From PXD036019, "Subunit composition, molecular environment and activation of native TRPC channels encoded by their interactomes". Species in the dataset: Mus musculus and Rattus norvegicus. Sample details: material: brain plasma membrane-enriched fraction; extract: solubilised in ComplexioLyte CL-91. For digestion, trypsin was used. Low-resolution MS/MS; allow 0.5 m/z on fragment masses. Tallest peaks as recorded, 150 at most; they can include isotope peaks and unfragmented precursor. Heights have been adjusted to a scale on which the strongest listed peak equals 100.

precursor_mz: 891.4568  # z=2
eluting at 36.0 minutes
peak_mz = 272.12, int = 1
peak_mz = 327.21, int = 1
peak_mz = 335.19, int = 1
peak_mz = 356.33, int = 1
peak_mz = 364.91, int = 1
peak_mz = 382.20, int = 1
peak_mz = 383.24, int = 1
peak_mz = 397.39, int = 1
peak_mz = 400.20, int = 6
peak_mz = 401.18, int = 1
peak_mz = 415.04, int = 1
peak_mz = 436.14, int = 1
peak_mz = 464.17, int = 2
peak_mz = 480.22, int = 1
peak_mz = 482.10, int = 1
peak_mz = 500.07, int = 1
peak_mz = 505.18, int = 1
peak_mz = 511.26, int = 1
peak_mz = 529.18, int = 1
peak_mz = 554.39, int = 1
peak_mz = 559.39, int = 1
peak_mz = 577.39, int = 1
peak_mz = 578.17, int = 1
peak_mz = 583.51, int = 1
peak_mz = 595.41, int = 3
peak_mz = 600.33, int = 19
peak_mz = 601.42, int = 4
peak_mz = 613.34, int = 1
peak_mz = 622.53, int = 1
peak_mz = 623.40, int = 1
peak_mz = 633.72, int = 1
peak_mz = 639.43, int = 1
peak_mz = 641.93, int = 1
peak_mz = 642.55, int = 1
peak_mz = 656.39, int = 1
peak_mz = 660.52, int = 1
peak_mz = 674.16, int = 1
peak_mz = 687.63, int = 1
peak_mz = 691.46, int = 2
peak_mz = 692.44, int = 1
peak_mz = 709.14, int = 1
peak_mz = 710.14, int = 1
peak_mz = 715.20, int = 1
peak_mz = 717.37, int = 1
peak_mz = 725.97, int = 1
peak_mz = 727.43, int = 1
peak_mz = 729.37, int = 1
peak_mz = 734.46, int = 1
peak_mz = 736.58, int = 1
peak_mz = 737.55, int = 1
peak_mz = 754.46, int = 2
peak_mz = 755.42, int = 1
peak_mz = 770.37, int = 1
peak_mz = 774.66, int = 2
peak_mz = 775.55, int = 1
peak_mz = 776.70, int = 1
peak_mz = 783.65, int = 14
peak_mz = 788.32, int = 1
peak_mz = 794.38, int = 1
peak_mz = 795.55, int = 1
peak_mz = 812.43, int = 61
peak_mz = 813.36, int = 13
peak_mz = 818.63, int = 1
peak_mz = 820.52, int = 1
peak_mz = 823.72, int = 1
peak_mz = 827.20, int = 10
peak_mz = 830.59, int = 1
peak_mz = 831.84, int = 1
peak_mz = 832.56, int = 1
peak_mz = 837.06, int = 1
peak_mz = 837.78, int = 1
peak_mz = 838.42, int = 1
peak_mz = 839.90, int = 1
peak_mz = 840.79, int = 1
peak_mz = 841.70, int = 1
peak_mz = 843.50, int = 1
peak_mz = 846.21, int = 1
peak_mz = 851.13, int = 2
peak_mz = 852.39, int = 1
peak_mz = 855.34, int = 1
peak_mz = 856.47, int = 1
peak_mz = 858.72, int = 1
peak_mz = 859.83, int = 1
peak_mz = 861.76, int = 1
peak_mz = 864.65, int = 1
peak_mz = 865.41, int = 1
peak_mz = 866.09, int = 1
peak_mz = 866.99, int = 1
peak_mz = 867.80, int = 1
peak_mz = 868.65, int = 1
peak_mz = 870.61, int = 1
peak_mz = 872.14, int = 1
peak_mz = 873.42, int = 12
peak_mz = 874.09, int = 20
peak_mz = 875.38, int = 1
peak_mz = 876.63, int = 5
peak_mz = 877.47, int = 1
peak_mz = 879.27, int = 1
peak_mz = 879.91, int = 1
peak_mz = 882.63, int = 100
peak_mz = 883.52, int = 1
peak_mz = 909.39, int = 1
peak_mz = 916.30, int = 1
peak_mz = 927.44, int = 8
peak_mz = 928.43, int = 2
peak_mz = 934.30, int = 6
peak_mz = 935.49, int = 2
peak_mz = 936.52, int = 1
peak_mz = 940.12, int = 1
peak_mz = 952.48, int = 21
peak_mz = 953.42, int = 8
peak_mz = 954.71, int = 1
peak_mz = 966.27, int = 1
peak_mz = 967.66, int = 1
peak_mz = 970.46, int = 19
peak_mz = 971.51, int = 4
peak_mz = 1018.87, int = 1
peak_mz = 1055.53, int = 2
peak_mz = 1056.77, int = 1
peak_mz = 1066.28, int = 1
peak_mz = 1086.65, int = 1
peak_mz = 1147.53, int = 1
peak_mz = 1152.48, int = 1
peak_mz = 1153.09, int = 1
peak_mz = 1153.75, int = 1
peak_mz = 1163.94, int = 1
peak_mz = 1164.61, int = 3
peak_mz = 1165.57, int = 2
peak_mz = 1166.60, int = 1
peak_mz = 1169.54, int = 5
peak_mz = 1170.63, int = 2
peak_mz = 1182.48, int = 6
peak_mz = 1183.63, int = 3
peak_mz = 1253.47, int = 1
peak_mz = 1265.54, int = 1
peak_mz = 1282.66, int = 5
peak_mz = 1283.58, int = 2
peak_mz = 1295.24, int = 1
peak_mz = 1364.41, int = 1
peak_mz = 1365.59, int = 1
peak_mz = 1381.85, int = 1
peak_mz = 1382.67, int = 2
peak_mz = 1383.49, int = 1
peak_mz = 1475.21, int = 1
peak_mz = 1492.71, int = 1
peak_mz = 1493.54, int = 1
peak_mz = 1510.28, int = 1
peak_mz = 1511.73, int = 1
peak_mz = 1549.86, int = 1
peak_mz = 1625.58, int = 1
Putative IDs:
- ESPSVLNKDPDAEKPR | 99%
PTMs: none
Formula: C75H124N22O28
Calculated monoisotopic mass: 1780.8955 Da
Backbone bonds with an ion: 9 of 15
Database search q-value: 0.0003
Source protein: Potassium/sodium hyperpolarization-activated cyclic nucleotide-gated channel 1 (Hcn1, Q9JKB0)
Location: 882-897
Precursor neutral mass: 1780.899 Da
Peaks accounted for:
y3 400.20
y5 600.33
y7 812.43
y8 927.44
y9 1055.53
y10 1169.54
y11 1282.66
y14^2+ 783.65
y15^2+ 827.20
b9 970.46
b11 1182.48
b13 1382.67
b6-H2O 595.41
b9-H2O 952.48
b11-H2O 1164.61
p-H2O^2+ 882.63
y5 isotope 601.42
y7 isotope 813.36
y8 isotope 928.43
b9 isotope 971.51
b11-H2O isotope 1165.57
y10 isotope 1170.63
b11 isotope 1183.63
y11 isotope 1283.58
b13 isotope 1383.49